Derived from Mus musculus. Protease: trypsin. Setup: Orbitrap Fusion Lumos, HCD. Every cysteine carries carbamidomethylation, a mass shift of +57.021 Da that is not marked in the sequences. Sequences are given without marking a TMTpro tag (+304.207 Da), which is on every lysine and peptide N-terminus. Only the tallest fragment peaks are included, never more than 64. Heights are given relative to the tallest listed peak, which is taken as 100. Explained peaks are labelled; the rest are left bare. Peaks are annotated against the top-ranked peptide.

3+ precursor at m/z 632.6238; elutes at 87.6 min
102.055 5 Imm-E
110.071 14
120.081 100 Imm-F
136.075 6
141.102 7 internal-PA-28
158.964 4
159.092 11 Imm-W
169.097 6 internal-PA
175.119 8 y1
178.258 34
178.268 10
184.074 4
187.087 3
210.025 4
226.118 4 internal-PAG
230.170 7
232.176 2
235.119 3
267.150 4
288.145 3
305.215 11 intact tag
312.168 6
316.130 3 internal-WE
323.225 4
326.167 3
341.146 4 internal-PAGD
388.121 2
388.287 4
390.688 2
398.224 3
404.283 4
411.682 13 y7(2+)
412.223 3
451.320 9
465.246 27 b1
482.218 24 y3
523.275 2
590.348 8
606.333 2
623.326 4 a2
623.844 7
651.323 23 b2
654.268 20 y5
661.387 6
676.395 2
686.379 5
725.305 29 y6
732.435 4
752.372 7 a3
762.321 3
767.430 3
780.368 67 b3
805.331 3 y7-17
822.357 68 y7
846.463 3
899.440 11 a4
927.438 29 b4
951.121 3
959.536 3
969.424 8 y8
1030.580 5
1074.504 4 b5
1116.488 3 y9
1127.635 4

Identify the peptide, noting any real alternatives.
CWEFFPAGDCFR 99%

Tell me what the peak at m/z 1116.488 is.
m/z 1116.488 is labelled y9, which refers to the last 9 residues (FFPAGDCFR), charge 1+.